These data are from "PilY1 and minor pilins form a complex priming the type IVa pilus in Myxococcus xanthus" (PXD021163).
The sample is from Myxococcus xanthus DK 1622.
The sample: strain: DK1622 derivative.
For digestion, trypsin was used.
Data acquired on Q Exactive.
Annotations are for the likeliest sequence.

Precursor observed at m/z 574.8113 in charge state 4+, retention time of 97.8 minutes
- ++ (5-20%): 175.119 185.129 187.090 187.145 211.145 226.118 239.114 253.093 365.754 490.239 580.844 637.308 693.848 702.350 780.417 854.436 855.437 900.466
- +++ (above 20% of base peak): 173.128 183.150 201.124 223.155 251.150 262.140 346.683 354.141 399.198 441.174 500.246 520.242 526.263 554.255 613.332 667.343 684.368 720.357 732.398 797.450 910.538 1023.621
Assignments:
| m/z | ion |
|---|---|
| 262.140 | y2+ |
| 399.198 | y3+ |
| 500.246 | y4+ |
| 613.332 | y5+ |
| 684.368 | y6+ |
| 797.450 | y7+ |
| 910.538 | y8+ |
| 1023.621 | y9+ |
| 580.844 | y10++ |
| 732.398 | y13++ |
| 201.124 | b2+ |
| 720.357 | b6+ |
| 637.308 | b11++ |
| 693.848 | b12++ |
| 667.343 | y6-NH3+ |
| 702.350 | b6-H2O+ |
| 173.128 | a2+ |
| 185.129 | LA internal |
| 223.155 | HL-CO internal |
| 239.114 | TH internal |
| 251.150 | HL internal |
| 253.093 | HD internal |
| 354.141 | SEH internal |
| 441.174 | SSEH internal |
| 520.242 | KDEF internal |
Potential peptides:
1) SLKDEFISSEHLLLALTHDK	confident, 99%
Modifications: none | Chemical formula: C103H166N26O33 | Intensity explained: 77% | Bonds covered: 12 of 19 | From protein: Chaperone protein ClpB (clpB, A0A7Y4IJ11) | Position in protein: 99-118 | Organism: Myxococcus xanthus | Stretches of unproven order: S1-L2, K3-F6, S8-E10, D19-K20